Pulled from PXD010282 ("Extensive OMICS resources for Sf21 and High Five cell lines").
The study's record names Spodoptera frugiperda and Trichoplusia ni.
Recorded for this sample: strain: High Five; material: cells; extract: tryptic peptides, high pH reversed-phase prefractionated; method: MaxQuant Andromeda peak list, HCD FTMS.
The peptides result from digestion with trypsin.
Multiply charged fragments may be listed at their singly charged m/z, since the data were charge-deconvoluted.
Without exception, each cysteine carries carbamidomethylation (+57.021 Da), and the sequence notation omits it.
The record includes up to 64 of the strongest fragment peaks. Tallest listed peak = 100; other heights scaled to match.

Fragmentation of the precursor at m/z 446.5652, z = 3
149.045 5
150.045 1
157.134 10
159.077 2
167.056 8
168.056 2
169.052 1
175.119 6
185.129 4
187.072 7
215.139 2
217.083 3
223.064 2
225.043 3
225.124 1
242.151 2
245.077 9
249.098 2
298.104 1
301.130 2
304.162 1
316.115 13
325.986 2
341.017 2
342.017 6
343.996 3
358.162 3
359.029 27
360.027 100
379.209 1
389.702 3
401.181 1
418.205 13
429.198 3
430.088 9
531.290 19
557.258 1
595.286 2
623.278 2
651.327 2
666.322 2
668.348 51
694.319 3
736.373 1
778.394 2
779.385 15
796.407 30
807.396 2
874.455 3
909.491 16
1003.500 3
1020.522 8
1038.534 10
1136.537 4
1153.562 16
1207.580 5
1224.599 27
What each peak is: y(1) +R at 175.119; y(2) +E at 304.162; y(3) +N at 418.205; y(4) +I at 531.290; y(5) +H at 668.348; y(6) +Q at 796.407; y(7) +L at 909.491; y(8) +E at 1038.534; y(9) +D at 1153.562; y(10) +A at 1224.599; b(2) +IA at 185.129; b(4) +DE at 429.198; b(7) +LQH at 807.396; y(3)-NH3 at 401.181; y(5)-NH3 at 651.327; y(6)-H2O at 778.394; y(6)-NH3 at 779.385; y(6)-H2O 2+ at 389.702; y(8)-H2O at 1020.522; y(9)-NH3 at 1136.537; y(10)-NH3 at 1207.580; a(2) at 157.134; AD-CO internal at 159.077; AD internal at 187.072; DE-CO internal at 217.083; LQ internal at 242.151; DE internal at 245.077; ADE-H2O internal at 298.104; ADE internal at 316.115; DEL internal at 358.162; LQH internal at 379.209
First choice: IADELQHINER
Match confidence: 99%
Calculated monoisotopic mass: 1336.6735 Da
Intensity explained: 60%
Bond coverage: 10 of 10
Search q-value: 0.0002
Measured neutral mass: 1336.674 Da
Stretches of unproven order: none